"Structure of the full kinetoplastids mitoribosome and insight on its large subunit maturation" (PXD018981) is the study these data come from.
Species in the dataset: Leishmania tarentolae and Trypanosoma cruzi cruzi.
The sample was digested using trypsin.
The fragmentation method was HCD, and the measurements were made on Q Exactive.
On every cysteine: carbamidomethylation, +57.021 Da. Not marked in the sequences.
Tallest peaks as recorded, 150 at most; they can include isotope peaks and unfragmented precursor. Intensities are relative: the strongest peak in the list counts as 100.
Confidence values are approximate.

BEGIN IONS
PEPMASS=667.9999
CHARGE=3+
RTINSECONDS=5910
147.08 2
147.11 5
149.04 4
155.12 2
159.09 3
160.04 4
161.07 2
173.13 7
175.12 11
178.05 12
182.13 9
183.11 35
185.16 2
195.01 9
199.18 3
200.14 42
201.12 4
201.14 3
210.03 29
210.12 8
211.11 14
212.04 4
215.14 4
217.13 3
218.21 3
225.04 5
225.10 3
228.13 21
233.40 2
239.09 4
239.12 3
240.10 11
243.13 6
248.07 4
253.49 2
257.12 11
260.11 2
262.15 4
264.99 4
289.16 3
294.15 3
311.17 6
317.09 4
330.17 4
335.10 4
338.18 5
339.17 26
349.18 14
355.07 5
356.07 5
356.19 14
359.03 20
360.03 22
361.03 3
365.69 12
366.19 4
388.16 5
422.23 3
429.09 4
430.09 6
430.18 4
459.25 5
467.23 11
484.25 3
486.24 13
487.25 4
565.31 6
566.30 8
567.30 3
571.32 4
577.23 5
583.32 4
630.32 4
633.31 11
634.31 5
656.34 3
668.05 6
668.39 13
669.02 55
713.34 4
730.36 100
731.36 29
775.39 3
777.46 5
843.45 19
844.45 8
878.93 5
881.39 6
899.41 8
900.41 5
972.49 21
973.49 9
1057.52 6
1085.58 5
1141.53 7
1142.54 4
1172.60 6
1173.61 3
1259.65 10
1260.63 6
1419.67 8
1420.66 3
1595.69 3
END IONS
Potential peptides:
#1 QVQQVCSSLELPFHSSR (prob. 0.99)
Elemental formula: C85H136N26O28S
Error: +2.0 ppm
Share of listed intensity explained: 64%
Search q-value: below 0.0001
Protein: Dead-boc ATP-dependent (RNA) helicase (LtaPh_1102000, A0A640KBW7)
Position in protein: 607-623
Identified fragments: y6 = 730.36, a2 = 200.14, SL-H2O internal = 183.11, y6 iso1 = 731.36, b3-NH3 = 339.17, y8 = 972.49, b2 = 228.13, y7 = 843.45, b3 = 356.19, b2-NH3 = 211.11, y3 = 349.18, y4 = 486.24, y6++ = 365.69, y5 = 633.31, y1 = 175.12, QQ internal = 257.12, b4-NH3 = 467.23, y11 = 1259.65, y8 iso1 = 973.49, b8-H2O = 899.41, b2-H2O = 210.12, y12 = 1419.67, y7 iso1 = 844.45, b5-NH3 = 566.30, SL-CO internal = 173.13, b10-H2O = 1141.53, LE internal = 243.13, b5-H2O = 565.31, y10 = 1172.60, y5 iso1 = 634.31, b3-H2O = 338.18, QVC internal = 388.16, y15-H2O++ = 878.93, y9 = 1085.58, b8-H2O iso1 = 900.41, CSS internal = 335.10, b5 = 583.32, SLE internal = 330.17, CS internal = 248.07, y2 = 262.15, SL internal = 201.12, y6-NH3 = 713.34, y11++ = 630.32, LE-CO internal = 215.14, y6++ iso1 = 366.19, b10-H2O iso1 = 1142.54, y4 iso1 = 487.25, CSS-H2O internal = 317.09, y10 iso1 = 1173.61, b4 = 484.25, y7++ = 422.23, a2 iso1 = 201.14, b5-NH3 iso1 = 567.30, HS internal = 225.10, VC internal = 260.11